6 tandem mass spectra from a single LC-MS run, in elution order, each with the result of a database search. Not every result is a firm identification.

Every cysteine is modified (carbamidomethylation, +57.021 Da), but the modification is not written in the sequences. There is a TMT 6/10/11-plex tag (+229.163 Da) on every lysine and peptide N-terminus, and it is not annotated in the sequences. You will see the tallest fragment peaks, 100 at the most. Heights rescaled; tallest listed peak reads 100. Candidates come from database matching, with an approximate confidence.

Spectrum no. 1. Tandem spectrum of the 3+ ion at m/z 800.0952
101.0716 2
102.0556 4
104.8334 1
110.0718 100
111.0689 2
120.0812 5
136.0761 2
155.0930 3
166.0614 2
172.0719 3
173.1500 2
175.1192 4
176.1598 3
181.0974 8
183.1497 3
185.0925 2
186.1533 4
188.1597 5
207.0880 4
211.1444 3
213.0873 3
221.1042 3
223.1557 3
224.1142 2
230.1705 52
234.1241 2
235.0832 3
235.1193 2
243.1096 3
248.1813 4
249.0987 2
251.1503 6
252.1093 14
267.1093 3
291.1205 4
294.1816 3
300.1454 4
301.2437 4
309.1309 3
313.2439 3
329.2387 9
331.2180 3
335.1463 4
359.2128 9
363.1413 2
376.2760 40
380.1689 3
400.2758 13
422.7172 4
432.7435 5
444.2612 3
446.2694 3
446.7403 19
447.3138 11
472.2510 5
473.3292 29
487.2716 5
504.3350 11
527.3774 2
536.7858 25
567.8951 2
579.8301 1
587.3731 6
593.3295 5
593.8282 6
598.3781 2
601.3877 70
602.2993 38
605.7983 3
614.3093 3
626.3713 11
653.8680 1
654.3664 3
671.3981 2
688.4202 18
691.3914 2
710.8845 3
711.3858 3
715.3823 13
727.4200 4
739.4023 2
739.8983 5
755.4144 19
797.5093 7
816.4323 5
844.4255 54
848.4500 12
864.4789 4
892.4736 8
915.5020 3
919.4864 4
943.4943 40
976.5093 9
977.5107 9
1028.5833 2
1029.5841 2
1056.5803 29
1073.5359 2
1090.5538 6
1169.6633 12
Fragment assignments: immonium Q = 101.0716 | immonium E = 102.0556 | immonium H = 110.0718 | internal NG = 172.0719 | internal SP = 185.0925 | internal LH-CO = 223.1557 | internal HN-CO = 224.1142 | whole tag = 230.1705 | internal NGA = 243.1096 | internal LH = 251.1503 | internal HN = 252.1093 | internal HNG = 309.1309 | a1 = 331.2180 | b1 = 359.2128 | y1 = 376.2760 | internal HNGA = 380.1689 | y2 = 447.3138 | b2 = 487.2716 | y3 = 504.3350 | y4 = 601.3877 | b3 = 602.2993 | y10-NH3 2+ = 605.7983 | y10 2+ = 614.3093 | b9 2+ = 653.8680 | b9 2+ isotope = 654.3664 | y5-NH3 = 671.3981 | y5 = 688.4202 | b10 2+ = 710.8845 | b10 2+ isotope = 711.3858 | b4 = 715.3823 | b11 2+ = 739.4023 | b11 2+ isotope = 739.8983 | a5 = 816.4323 | b5 = 844.4255 | y6 = 848.4500 | a6 = 915.5020 | y7 = 919.4864 | b6 = 943.4943 | y8 = 976.5093 | y8 isotope = 977.5107 | a7 = 1028.5833 | a7 isotope = 1029.5841 | b7 = 1056.5803 | y9 = 1090.5538 | b8 = 1169.6633
First choice: EQDLEVLLHNGACSPGAK via the M+2 peak
ID confidence: 99%
Next best: none close
PTMs: only the fixed ones | Protein match: von Willebrand factor (Vwf, Q8CIZ8) | Protein positions: 1981-1998 | Measured neutral mass: 2397.264 Da (M+2 peak)

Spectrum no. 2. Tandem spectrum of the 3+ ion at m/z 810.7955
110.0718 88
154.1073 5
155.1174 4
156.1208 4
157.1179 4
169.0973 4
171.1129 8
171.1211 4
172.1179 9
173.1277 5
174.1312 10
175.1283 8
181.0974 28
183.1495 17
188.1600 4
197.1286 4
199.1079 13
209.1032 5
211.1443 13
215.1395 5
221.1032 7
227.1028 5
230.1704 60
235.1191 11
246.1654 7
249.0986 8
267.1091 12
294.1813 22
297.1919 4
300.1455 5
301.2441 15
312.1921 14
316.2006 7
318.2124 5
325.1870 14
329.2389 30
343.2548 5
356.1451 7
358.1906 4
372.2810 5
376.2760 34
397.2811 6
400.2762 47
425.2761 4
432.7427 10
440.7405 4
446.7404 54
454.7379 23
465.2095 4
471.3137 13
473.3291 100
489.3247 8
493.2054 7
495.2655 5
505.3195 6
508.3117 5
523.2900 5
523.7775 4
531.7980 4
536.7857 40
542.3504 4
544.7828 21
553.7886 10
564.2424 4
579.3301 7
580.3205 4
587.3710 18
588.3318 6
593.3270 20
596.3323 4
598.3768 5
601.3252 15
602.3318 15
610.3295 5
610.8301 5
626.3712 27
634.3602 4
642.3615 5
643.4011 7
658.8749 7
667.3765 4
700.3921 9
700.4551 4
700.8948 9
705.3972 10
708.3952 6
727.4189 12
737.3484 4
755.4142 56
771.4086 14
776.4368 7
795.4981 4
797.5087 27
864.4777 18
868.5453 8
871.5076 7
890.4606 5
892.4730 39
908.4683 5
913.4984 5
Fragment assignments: immonium H = 110.0718 | internal AP = 169.0973 | internal PL-CO = 183.1495 | internal TL-H2O = 197.1286 | internal PE-CO = 199.1079 | internal PL = 211.1443 | internal TL = 215.1395 | internal PE = 227.1028 | whole tag = 230.1704 | internal EH-H2O = 249.0986 | internal EH = 267.1091 | a1 = 301.2441 | internal PLN = 325.1870 | b1 = 329.2389 | internal PEE = 356.1451 | a2 = 372.2810 | y1 = 376.2760 | b2 = 400.2762 | b6 2+ = 446.7404 | y2 = 473.3291 | internal PEEH = 493.2054 | b8-H2O 2+ = 544.7828 | b8 2+ = 553.7886 | y3 = 587.3710 | a4 = 598.3768 | b9-H2O 2+ = 601.3252 | b9 2+ = 610.3295 | b9 2+ isotope = 610.8301 | b4 = 626.3712 | y4 = 700.4551 | b11-H2O 2+ = 708.3952 | a5 = 727.4189 | b5 = 755.4142 | y5 = 797.5087 | a6 = 864.4777 | y6 = 868.5453 | b6 = 892.4730 | b15-H2O 2+ = 913.4984
First choice: VAPEEHP[Oxidation]TLLTEAPLNPK
ID confidence: 40%
Next best: VAPEEH[Oxidation]PTLLTEAPLNPK, 5%; something else, 55%
Measured neutral mass: 2429.365 Da

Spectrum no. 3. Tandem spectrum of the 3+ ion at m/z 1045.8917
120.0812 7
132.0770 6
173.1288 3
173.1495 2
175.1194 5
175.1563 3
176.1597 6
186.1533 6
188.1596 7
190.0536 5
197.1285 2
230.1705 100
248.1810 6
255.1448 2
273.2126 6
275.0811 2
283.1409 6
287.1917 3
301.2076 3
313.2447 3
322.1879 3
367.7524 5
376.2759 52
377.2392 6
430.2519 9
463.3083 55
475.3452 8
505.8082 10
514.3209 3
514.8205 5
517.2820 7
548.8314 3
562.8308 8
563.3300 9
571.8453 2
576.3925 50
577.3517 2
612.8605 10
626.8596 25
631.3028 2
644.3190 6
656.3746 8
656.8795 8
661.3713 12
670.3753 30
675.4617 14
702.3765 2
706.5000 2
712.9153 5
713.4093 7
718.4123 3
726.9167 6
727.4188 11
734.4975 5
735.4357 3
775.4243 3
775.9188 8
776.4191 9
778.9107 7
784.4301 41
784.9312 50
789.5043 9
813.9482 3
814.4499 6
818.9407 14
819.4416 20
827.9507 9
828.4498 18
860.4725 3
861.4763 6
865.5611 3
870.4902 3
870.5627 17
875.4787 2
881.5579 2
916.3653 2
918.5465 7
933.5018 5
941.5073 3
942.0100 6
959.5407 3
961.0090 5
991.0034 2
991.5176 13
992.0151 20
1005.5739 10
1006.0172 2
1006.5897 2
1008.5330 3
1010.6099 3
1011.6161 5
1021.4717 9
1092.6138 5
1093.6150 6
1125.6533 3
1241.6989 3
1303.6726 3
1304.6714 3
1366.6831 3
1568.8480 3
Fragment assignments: immonium F = 120.0812 | whole tag = 230.1705 | internal NC = 275.0811 | b2 2+ = 367.7524 | y1 = 376.2759 | b1 = 377.2392 | y2 = 463.3083 | b4 2+ = 505.8082 | b5 2+ = 562.8308 | b5 2+ isotope = 563.3300 | y3 = 576.3925 | b6 2+ = 626.8596 | b7-H2O 2+ = 661.3713 | b7 2+ = 670.3753 | y4 = 675.4617 | a2 = 706.5000 | b8 2+ = 726.9167 | b8 2+ isotope = 727.4188 | b2 = 734.4975 | b9-H2O 2+ = 775.4243 | b9-NH3 2+ = 775.9188 | b9-NH3 2+ isotope = 776.4191 | b9 2+ = 784.4301 | b9 2+ isotope = 784.9312 | y5 = 789.5043 | b10-H2O 2+ = 818.9407 | b10-H2O 2+ isotope = 819.4416 | b10 2+ = 827.9507 | b10 2+ isotope = 828.4498 | b11-H2O 2+ = 875.4787 | b3 = 881.5579 | y6 = 918.5465 | b12 2+ = 941.5073 | b12 2+ isotope = 942.0100 | y7 = 1005.5739 | b4 = 1010.6099 | b4 isotope = 1011.6161 | y8 = 1092.6138 | y8 isotope = 1093.6150 | y10 = 1366.6831
First choice: FKFENQSLDSINCSSENVLSK via the M+2 peak
ID confidence: 99%
Next best: none close
PTMs: only the fixed ones | Protein match: Xin actin-binding repeat-containing protein 2 (Xirp2, Q4U4S6) | Protein positions: 974-994 | Measured neutral mass: 3134.653 Da (M+2 peak)

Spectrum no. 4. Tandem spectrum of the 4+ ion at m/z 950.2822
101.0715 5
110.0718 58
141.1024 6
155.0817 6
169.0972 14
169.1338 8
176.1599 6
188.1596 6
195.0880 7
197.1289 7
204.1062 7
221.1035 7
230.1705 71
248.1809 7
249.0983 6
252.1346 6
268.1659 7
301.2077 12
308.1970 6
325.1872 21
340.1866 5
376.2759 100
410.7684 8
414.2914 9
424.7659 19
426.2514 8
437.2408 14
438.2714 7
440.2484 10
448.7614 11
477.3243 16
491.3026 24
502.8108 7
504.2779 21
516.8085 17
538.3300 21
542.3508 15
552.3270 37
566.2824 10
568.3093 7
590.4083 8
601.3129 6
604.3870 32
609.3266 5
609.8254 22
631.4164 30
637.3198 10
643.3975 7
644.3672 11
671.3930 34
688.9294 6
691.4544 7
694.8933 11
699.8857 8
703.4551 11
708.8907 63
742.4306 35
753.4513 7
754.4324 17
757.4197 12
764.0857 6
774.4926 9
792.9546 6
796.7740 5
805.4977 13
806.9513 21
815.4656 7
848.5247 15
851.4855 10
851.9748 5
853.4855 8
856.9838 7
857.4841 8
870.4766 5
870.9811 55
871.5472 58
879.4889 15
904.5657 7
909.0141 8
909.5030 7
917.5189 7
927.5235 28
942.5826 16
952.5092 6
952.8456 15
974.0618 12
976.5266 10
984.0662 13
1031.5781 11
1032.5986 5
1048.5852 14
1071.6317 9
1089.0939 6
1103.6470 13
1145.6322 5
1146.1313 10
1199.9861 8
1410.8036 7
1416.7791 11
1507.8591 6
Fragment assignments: immonium Q = 101.0715 | immonium H = 110.0718 | internal AP-CO = 141.1024 | internal GP = 155.0817 | internal AP = 169.0972 | internal PV-CO = 169.1338 | internal HG = 195.0880 | internal PV = 197.1289 | whole tag = 230.1705 | internal GPP = 252.1346 | internal PAV = 268.1659 | internal PPL = 308.1970 | internal PVQ = 325.1872 | internal PLE = 340.1866 | y1 = 376.2759 | b4 2+ = 424.7659 | internal PPLE = 437.2408 | internal PVQL = 438.2714 | y2 = 491.3026 | b6 2+ = 516.8085 | internal SKP = 542.3508 | b7 2+ = 552.3270 | internal PPLEE = 566.2824 | y3 = 604.3870 | internal PPLEEA = 637.3198 | b9 2+ = 644.3672 | b10-H2O 2+ = 699.8857 | y4 = 703.4551 | b10 2+ = 708.8907 | y12 2+ = 754.4324 | b11 2+ = 757.4197 | b18 3+ = 764.0857 | y5 = 774.4926 | b12 2+ = 806.9513 | b4 = 848.5247 | b13 2+ = 870.9811 | y6 = 871.5472 | b22 3+ = 909.5030 | b14 2+ = 927.5235 | y7 = 942.5826 | b23 3+ = 952.5092 | b23 3+ isotope = 952.8456 | b15 2+ = 984.0662 | b16 2+ = 1048.5852 | y8 = 1071.6317 | b7 = 1103.6470 | b18 2+ = 1145.6322 | b18 2+ isotope = 1146.1313 | y11 = 1410.8036 | b10 = 1416.7791 | y12 = 1507.8591
First choice: SSSKPSAPSEPVQLLEHGPPLEEAPAVLDK via the M+1 peak
ID confidence: 99%
Next best: none close
PTMs: only the fixed ones | Protein match: Striated muscle-specific serine/threonine-protein kinase (Speg, Q62407) | Protein positions: 1371-1400 | Measured neutral mass: 3797.100 Da (M+1 peak)

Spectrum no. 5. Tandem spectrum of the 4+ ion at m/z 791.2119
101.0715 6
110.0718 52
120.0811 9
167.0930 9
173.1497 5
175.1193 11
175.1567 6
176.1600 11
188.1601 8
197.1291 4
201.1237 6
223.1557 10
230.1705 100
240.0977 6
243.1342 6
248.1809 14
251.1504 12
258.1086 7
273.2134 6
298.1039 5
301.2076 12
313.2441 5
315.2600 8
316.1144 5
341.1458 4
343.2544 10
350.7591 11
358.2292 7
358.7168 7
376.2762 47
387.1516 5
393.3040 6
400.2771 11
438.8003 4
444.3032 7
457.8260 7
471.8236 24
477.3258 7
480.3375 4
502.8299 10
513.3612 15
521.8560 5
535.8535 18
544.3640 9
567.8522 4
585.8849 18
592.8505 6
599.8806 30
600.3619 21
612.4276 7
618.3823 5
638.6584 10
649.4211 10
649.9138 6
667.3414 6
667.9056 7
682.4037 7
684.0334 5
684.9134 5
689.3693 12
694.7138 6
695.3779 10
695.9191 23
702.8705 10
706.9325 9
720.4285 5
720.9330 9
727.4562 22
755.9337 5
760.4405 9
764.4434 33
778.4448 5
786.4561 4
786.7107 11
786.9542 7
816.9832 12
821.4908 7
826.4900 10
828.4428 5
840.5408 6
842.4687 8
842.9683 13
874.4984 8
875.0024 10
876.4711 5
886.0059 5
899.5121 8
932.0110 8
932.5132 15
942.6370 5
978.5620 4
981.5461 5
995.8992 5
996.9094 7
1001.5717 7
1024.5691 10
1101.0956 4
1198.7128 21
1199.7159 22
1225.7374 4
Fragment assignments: immonium Q = 101.0715 | whole tag = 230.1705 | y1 = 376.2762 | y3 2+ = 438.8003 | y4 2+ = 502.8299 | y8 2+ = 695.9191 | y9 2+ = 760.4405 | prec-H2O 4+ = 786.7107 | prec-NH3 4+ = 786.9542 | y10 2+ = 816.9832 | y11 2+ = 874.4984 | y11 2+ isotope = 875.0024 | y12 2+ = 932.0110 | y12 2+ isotope = 932.5132 | y13 2+ = 981.5461 | y15-NH3 2+ = 1101.0956
First choice: TKLE[Methyl]QQVDDLEGSLEQE[Methyl]KK
ID confidence: 35%
Next best: something else, 65%
Measured neutral mass: 3160.818 Da

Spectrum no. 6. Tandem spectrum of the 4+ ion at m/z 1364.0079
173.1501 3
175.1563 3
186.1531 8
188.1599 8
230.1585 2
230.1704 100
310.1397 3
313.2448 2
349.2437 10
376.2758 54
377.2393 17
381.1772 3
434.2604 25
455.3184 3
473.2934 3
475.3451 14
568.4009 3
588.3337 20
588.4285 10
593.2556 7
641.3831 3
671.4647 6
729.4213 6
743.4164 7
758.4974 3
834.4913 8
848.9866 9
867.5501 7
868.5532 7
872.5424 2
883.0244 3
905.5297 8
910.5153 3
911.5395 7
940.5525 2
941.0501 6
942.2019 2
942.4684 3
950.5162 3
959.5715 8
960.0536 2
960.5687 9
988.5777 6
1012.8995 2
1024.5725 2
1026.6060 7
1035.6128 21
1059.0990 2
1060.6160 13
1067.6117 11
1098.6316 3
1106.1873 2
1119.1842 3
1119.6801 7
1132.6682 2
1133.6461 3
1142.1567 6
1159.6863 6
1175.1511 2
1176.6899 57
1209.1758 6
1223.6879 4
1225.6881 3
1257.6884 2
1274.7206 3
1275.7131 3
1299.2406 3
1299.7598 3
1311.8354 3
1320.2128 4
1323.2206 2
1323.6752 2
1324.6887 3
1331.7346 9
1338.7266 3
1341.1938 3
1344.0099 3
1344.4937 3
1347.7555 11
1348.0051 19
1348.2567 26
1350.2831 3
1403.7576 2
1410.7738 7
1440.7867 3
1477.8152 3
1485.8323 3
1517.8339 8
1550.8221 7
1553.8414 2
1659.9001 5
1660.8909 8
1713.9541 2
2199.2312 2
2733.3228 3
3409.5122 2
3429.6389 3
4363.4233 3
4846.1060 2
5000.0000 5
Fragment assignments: whole tag = 230.1704 | internal PPD = 310.1397 | a1 = 349.2437 | y1 = 376.2758 | b1 = 377.2393 | internal PPDA = 381.1772 | b2 = 434.2604 | y2 = 475.3451 | internal KPL = 568.4009 | b4 = 588.3337 | y3 = 588.4285 | internal PPDAPD = 593.2556 | internal AKDP = 641.3831 | y4-CH4SO = 671.4647 | b10 2+ = 743.4164 | y5-CH4SO = 758.4974 | internal PLLAKD = 867.5501 | internal PLLAKD isotope = 868.5532 | y6-CH4SO = 872.5424 | b14 2+ = 940.5525 | b14 2+ isotope = 941.0501 | b7 = 942.4684 | y7-CH4SO = 959.5715 | y7-CH4SO isotope = 960.5687 | y15-CH4SO 2+ = 1035.6128 | y15-NH3 2+ = 1059.0990 | y8-CH4SO = 1060.6160 | y15 2+ = 1067.6117 | b15 2+ = 1119.1842 | b15 2+ isotope = 1119.6801 | y9-CH4SO = 1159.6863 | b16 2+ = 1176.6899 | y18 2+ = 1209.1758 | y9 = 1223.6879 | b26 3+ = 1225.6881 | y19-H2O 2+ = 1257.6884 | y10-CH4SO = 1274.7206 | y10-CH4SO isotope = 1275.7131 | y10 = 1338.7266 | y11-CH4SO = 1403.7576 | b10 = 1485.8323 | b22 2+ = 1517.8339
First choice: FGPGPPCVSKPLLAKDPFEPPDAPDKPIVEDVTSNSM[Oxidation]LVK via the M+2 peak
ID confidence: 90%
Next best: none close
PTMs: oxidation on M37 | Protein match: Titin (Ttn, A2ASS6) | Protein positions: 16672-16711 | Measured neutral mass: 5452.002 Da (M+2 peak)

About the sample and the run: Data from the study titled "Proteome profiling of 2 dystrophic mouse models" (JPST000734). Source organism: Mus musculus. Sample conditions: strain: C57BL/6 background; material: tibialis anterior muscle; health: mixed: healthy and Duchenne muscular dystrophy models; time: 16 weeks of age; multiplexed genotypes: wild type, mdx, mdx52 (3 mice each); fraction: IEF fraction 61. Proteolysis was carried out with trypsin. Recorded with HCD fragmentation (instrument: Q Exactive).